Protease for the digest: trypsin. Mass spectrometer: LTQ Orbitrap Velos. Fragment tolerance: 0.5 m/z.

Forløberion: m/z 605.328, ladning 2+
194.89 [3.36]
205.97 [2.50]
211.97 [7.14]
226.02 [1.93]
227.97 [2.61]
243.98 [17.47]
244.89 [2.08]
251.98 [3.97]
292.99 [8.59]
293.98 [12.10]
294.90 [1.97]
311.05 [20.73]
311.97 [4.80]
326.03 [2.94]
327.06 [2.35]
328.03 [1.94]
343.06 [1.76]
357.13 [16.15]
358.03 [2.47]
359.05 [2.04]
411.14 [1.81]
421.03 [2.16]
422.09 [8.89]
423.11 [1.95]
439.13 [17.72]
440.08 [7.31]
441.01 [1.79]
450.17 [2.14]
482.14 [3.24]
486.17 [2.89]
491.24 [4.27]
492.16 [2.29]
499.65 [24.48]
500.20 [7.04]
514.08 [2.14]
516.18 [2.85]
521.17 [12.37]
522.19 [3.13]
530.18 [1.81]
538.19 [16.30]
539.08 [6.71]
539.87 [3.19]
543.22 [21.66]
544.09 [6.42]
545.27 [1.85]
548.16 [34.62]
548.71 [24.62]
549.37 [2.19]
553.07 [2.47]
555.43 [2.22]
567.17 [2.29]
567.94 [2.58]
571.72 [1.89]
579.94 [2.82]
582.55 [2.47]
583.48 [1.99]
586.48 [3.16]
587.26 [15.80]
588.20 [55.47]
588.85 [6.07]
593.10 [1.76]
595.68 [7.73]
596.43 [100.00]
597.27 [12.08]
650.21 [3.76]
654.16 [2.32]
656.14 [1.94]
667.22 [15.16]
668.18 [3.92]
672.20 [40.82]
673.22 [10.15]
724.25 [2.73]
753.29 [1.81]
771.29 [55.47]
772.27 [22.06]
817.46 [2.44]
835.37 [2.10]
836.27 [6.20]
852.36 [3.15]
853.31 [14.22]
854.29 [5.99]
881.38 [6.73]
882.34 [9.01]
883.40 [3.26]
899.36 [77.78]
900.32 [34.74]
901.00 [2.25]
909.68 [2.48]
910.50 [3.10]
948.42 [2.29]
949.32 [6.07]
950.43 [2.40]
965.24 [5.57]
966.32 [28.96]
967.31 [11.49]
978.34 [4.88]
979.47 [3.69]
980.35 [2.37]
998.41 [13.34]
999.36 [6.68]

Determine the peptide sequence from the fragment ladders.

The precursor has m/z 605.328 and charge 2+, which gives a neutral mass of 1208.641 Da.

y ladder (C-terminus first), start = water + proton (19.018):
y2 243.98: +224.96 = possibly K/Q + P (order not shown)
y3 357.13: +113.15 = L/I
y4 486.17: +129.04 = E
y5 543.22: +57.05 = G
y6 672.20: +128.98 = E
y7 771.29: +99.09 = V
y8 899.36: +128.07 = K/Q
y9 998.41: +99.05 = V
Last y ion to MH+: 211.24 = possibly N + P (order not shown)

b ions: N-terminus first, starting mass one proton (1.007):
b2 211.97: +210.96 = possibly N + P (order not shown)
b3 311.05: +99.08 = V
b4 439.13: +128.08 = K/Q
b5 538.19: +99.06 = V
b6 667.22: +129.03 = E
b7 724.25: +57.03 = G
b8 853.31: +129.06 = E
b9 966.32: +113.01 = L/I
Between the last b ion and the whole peptide (MH+ - H2O): 225.32 = possibly K/Q + P (order not shown)

These steps get as far as [210.96 Da]V(K/Q)VEGEL[224.96 Da], leaving the gaps open. L stands for leucine or isoleucine, which have the same mass.

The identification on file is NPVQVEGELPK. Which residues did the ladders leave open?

The gap of 210.96 is NP, calculated 211.096.
The gap of 224.96 is PK, calculated 225.148.
Whole peptide: calculated 1208.640 Da, measured 1208.641.

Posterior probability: 99%
Assignments:
  596.43 p-18^2
  899.36 y8
  771.29 y7
  672.20 y6
  900.32 y8 M+1
  548.16 y10^2
  966.32 b9
  499.65 y9^2
  772.27 y7 M+1
  543.22 y5
  311.05 b3
  439.13 b4
  243.98 y2
  538.19 b5
  357.13 y3
  667.22 b6
  853.31 b8
  998.41 y9
  521.17 b5-17
  293.98 b3-17
  967.31 b9 M+1
  673.22 y6 M+1
  882.34 y8-17
  422.09 b4-17
  292.99 b3-18
  440.08 b4 M+1
  211.97 b2
  881.38 y8-18
  539.08 b5 M+1
  999.36 y9 M+1
  544.09 y5 M+1
  836.27 b8-17
  949.32 b9-17
  854.29 b8 M+1
  668.18 b6 M+1
  650.21 b6-17
  194.89 b2-17
  883.40 y8-17 M+1
  522.19 b5-17 M+1
  486.17 y4
  724.25 b7
  358.03 y3 M+1
  950.43 b9-17 M+1
  948.42 b9-18
  421.03 b4-18
  835.37 b8-18
  423.11 b4-17 M+1
  753.29 y7-18